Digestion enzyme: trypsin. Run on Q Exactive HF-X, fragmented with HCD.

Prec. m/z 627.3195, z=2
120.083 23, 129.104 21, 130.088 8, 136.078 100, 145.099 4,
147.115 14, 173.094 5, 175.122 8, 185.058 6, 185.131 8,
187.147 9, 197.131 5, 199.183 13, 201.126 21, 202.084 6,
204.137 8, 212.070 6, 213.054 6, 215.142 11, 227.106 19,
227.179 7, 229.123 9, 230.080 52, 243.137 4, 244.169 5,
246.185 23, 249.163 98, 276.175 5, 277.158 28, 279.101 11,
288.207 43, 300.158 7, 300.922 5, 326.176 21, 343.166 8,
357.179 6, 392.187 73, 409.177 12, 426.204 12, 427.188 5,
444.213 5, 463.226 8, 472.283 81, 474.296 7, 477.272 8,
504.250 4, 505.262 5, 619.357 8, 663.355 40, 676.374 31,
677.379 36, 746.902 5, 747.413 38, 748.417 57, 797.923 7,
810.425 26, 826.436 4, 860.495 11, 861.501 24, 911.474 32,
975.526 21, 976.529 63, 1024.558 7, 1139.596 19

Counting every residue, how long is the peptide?
It contains 10 residues.

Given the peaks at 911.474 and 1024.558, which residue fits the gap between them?
gap=113.084; residue=leucine or isoleucine (L/I); residue mass=113.084

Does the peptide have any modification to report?
No modification to report.

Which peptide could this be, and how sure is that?
DNLTFPYDIR (confidence 0.99)

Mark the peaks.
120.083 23 imm F, 129.104 21 ?, 130.088 8 ?, 136.078 100 imm Y, 145.099 4 ?,
147.115 14 ?, 173.094 5 ?, 175.122 8 y1, 185.058 6 ?, 185.131 8 ?,
187.147 9 ?, 197.131 5 ?, 199.183 13 ?, 201.126 21 ?, 202.084 6 a2,
204.137 8 ?, 212.070 6 b2-H2O, 213.054 6 b2-NH3, 215.142 11 ?, 227.106 19 ?,
227.179 7 ?, 229.123 9 ?, 230.080 52 b2, 243.137 4 ?, 244.169 5 ?,
246.185 23 ?, 249.163 98 ?, 276.175 5 ?, 277.158 28 ?, 279.101 11 ?,
288.207 43 y2, 300.158 7 ?, 300.922 5 ?, 326.176 21 ?, 343.166 8 b3,
357.179 6 ?, 392.187 73 ?, 409.177 12 ?, 426.204 12 b4-H2O, 427.188 5 b4-NH3,
444.213 5 b4, 463.226 8 ?, 472.283 81 ?, 474.296 7 ?, 477.272 8 ?,
504.250 4 ?, 505.262 5 ?, 619.357 8 ?, 663.355 40 y5, 676.374 31 ?,
677.379 36 ?, 746.902 5 ?, 747.413 38 ?, 748.417 57 ?, 797.923 7 ?,
810.425 26 y6, 826.436 4 ?, 860.495 11 ?, 861.501 24 ?, 911.474 32 y7,
975.526 21 ?, 976.529 63 ?, 1024.558 7 y8, 1139.596 19 ?
Likely also present: IYDIAGFPEVK/2 at m/z 626.34, with y1 at 147.115 | y2 at 246.185 | b2 at 277.158 | b3 at 392.187 | y4 at 472.283 | y5 at 619.357 | y6 at 676.374 | y7 at 747.413 | y8 at 860.495 | y9 at 975.526